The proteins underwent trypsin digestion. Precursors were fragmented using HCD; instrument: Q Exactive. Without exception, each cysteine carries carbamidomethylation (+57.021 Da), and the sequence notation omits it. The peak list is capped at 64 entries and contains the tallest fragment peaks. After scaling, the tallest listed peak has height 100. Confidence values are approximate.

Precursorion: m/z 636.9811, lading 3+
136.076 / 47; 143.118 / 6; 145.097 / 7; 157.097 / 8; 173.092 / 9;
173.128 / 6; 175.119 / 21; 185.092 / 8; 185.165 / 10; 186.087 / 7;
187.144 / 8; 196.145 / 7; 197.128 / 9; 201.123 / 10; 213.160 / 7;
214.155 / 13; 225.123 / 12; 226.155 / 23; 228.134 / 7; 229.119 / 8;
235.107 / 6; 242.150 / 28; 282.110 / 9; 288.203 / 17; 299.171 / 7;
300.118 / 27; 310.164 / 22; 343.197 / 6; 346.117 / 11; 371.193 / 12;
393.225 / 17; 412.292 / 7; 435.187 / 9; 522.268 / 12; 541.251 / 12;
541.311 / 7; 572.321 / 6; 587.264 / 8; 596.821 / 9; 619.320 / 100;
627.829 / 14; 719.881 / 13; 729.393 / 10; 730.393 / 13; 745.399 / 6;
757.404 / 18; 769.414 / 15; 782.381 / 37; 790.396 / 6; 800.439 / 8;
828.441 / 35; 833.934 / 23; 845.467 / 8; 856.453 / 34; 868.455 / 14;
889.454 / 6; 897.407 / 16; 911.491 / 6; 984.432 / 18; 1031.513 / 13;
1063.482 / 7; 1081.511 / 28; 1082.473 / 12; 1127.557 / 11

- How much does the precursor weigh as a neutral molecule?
  Using (m/z − 1.00728) × 3, the mass is 1907.921 Da.

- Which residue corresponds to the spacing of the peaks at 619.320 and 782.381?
  A difference of 163.061 is observed; it matches tyrosine (Y), residue mass 163.063.

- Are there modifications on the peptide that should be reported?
  No modifications to list.

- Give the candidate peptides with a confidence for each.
  KIGICGQAPSDYPEFAR
Conf.: almost certain, 99%

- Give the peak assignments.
  y1 175.119, y3 393.225, y4 522.268, y5 619.320, y5^2 310.164, y6 782.381, y7 897.407, y8 984.432, y9^2 541.251, b4 412.292, b5 572.321, b7 757.404, b8 828.441, b11 1127.557, y9-H2O 1063.482, int PS-CO 157.097, int PS 185.092, int GQ 186.087, int PSD-H2O 282.110, int PSD 300.118, int CGQ 346.117, immonium Y 136.076